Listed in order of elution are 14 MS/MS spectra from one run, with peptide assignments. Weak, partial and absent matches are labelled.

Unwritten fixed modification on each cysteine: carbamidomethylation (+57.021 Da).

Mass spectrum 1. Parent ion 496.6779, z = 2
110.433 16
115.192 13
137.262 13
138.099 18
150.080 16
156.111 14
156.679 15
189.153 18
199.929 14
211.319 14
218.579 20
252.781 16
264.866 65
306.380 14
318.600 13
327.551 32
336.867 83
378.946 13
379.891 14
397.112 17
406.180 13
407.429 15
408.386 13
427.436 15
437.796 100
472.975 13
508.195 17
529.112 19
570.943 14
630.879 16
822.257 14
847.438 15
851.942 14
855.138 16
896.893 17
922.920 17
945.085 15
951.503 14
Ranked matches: unknown

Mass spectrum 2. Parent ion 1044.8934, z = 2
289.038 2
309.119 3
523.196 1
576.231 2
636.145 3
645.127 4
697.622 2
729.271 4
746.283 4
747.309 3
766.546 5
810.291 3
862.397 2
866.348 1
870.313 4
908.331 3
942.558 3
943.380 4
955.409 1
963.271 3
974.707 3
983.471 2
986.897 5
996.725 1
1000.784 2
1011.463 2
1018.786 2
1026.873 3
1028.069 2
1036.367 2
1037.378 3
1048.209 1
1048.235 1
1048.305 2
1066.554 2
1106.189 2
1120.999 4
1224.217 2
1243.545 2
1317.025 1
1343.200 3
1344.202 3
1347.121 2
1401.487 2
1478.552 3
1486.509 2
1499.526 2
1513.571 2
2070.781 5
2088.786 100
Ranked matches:
1. EQSGSSNGSESS(+79.97)PANENGDR - 35%
2. EQSGSSNGSES(+79.97)SPANENGDR - 10%
3. something unlisted - 55%
Too few site-determining ions to place the modification firmly.
Annotation, taking the likeliest candidate:
576.231	b6
729.271	b8-H2O
1036.367	prec-NH3^2+
1499.526	b15
1513.571	y14
2088.786	prec

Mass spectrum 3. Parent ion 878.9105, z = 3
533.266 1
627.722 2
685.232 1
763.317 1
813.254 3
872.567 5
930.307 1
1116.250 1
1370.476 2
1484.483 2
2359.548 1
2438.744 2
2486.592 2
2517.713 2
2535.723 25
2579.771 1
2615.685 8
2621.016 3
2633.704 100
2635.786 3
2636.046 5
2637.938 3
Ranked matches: not identified

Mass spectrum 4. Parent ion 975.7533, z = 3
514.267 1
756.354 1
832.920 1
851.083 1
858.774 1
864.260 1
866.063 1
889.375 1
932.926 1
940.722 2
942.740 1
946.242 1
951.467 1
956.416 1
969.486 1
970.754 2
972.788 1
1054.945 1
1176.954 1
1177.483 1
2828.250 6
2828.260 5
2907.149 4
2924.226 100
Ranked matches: no confident match

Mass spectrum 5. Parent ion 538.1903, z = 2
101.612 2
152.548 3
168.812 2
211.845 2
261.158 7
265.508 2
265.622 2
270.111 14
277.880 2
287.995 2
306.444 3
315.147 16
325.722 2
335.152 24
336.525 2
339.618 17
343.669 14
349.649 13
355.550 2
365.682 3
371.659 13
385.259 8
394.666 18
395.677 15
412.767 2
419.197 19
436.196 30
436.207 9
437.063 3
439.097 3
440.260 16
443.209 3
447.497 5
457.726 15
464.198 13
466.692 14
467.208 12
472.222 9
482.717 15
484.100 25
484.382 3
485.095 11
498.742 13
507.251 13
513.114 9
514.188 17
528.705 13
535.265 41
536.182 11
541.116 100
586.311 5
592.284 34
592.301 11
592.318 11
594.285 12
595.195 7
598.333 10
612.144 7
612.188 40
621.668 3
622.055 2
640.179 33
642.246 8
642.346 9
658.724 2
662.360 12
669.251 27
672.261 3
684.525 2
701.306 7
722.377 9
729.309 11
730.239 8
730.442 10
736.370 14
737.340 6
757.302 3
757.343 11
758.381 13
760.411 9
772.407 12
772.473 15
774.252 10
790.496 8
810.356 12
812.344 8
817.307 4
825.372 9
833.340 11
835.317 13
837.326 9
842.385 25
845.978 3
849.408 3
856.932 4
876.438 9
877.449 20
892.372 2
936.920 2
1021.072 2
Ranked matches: unknown

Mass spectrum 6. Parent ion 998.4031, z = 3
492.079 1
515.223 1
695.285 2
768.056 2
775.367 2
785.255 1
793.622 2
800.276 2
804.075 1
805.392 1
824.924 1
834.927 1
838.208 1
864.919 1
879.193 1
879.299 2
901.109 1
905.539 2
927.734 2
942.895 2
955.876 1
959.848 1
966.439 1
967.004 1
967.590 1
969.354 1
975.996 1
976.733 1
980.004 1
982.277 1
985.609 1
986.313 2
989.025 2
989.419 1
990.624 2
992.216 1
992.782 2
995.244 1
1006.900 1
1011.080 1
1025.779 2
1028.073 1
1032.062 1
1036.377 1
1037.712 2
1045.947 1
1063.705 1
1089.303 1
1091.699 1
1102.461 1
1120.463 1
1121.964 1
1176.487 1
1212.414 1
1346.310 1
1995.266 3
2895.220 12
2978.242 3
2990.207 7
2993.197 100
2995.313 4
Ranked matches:
1. ASFGDECSHHAYLHDQFWS(+79.97)YWNR - 15%
2. ASFGDECSHHAY(+79.97)LHDQFWSYWNR - 10%
3. ASFGDECSHHAYLHDQFWSY(+79.97)WNR - 10%
4. CMQVGGNASASSFFHQHGCSTNDT(+79.97)NAK - 5%
5. something unlisted - 60%
Annotation, taking the likeliest candidate:
2993.197	prec

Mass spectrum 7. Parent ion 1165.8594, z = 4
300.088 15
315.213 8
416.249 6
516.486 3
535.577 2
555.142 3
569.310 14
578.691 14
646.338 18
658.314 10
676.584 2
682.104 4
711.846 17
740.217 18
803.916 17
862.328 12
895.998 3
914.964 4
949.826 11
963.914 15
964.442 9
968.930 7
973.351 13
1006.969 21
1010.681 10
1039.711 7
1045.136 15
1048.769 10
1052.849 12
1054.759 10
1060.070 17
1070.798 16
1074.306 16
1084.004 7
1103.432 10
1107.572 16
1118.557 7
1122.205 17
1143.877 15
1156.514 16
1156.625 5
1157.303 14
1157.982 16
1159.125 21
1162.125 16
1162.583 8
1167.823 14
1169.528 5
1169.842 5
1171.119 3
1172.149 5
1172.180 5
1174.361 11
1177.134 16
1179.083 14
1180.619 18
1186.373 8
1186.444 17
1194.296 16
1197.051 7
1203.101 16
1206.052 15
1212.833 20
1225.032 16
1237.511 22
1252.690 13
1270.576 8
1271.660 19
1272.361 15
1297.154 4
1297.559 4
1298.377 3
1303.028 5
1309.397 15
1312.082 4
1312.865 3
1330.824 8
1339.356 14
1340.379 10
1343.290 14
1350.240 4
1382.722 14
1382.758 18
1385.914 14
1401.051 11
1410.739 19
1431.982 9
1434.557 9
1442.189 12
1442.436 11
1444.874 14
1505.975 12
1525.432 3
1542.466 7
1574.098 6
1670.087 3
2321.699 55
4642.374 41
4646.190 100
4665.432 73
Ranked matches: no confident match

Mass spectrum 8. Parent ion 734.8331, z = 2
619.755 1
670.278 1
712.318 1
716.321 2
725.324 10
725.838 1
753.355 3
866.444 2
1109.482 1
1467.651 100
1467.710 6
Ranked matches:
1. QNAVSSEETNDFK - 55%
2. something unlisted - 45%
Annotation:
716.321	b7
725.838	prec-H2O^2+
753.355	y6

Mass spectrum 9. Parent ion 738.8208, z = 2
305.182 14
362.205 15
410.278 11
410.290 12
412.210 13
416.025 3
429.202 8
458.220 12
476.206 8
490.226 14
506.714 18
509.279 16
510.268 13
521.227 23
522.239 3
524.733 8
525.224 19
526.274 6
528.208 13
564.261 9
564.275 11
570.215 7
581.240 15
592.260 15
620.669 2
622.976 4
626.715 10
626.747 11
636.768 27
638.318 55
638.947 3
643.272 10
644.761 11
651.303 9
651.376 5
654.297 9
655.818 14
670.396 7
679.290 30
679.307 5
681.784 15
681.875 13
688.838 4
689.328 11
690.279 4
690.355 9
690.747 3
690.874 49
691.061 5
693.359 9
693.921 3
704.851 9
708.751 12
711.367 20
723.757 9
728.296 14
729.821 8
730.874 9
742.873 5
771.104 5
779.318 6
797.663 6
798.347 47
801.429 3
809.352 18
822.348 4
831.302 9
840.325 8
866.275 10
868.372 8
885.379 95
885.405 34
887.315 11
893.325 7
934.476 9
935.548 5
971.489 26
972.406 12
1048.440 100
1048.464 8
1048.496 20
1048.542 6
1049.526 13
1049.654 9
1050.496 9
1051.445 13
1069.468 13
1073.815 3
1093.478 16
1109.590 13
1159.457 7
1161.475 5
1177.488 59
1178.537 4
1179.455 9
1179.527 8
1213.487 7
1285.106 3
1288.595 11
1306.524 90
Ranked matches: none found

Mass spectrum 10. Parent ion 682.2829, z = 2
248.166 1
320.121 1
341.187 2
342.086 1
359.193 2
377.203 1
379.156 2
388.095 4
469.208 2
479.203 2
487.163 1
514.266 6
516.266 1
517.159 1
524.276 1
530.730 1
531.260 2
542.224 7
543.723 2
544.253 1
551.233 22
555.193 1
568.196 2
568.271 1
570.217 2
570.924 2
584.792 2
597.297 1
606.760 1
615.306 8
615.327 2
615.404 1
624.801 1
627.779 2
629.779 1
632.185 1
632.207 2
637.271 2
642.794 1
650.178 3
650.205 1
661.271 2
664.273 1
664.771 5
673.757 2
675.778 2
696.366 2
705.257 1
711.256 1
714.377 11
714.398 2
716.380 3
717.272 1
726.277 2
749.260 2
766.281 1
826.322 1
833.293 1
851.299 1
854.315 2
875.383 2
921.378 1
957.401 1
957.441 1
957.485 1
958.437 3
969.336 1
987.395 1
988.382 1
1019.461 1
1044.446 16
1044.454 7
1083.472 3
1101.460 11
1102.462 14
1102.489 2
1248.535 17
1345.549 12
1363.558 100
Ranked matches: no confident match

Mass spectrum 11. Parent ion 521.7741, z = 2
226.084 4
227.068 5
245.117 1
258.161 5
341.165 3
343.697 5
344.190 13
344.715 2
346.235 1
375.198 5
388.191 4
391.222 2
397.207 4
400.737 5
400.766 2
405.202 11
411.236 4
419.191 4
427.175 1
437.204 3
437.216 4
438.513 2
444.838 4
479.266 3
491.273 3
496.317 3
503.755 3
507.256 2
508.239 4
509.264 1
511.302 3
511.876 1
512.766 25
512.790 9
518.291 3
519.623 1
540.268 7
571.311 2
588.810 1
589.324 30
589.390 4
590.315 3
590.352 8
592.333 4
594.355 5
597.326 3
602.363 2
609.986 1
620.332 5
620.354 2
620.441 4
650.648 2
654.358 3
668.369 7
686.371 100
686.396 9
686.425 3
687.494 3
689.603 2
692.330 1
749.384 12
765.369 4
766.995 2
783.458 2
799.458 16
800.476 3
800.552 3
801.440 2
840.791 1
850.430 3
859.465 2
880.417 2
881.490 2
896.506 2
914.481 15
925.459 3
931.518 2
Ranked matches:
1. QDLPALEEK - 90%
Chemical formula: C45H75N11O17 | Calculated mass: 1041.5342 Da | Order not shown by the fragments: E7-K9
Annotation:
226.084	b2-H2O
227.068	b2-NH3
343.697	y6^2+
391.222	y7-H2O^2+
405.202	y3
437.204	b4-NH3
507.256	b5-H2O
508.239	b5-NH3
512.766	prec-H2O^2+
518.291	y4
540.268	internal-PALEE
571.311	y5-H2O
589.324	y5
620.332	b6-H2O
668.369	y6-H2O
686.371	y6
749.384	b7-H2O
799.458	y7
914.481	y8

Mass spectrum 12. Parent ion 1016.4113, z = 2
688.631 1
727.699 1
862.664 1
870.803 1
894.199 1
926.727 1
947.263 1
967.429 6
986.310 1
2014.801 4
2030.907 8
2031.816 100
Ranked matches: unknown

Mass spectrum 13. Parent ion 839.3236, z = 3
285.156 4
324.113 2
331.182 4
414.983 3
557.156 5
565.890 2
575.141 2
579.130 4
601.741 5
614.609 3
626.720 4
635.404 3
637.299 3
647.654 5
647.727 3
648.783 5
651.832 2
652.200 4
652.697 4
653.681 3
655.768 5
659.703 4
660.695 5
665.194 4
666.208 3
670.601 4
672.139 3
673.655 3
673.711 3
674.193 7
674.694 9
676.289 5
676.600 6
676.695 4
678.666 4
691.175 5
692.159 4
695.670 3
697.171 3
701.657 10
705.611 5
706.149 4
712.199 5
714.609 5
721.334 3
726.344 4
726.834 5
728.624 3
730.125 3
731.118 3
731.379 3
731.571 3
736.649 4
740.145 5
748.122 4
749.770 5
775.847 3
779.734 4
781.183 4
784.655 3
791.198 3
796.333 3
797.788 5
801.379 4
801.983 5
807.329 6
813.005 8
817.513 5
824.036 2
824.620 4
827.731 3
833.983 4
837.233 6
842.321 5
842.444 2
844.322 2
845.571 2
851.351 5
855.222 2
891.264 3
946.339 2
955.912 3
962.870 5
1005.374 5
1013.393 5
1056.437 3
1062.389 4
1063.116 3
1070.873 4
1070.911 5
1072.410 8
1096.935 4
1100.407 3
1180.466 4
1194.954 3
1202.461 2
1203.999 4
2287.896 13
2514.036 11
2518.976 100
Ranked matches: unassigned

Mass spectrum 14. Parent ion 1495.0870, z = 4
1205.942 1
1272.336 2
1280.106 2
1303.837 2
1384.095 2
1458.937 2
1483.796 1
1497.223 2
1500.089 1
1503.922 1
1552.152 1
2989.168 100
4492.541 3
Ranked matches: unassigned

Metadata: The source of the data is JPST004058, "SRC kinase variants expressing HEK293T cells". The sample was sourced from Homo sapiens. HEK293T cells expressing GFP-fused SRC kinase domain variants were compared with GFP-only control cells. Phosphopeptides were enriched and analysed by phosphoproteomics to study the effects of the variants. Sample conditions: strain: HEK293T; material: cell lysate; extract: TiO2 phosphopeptide enrichment. For digestion, trypsin was used.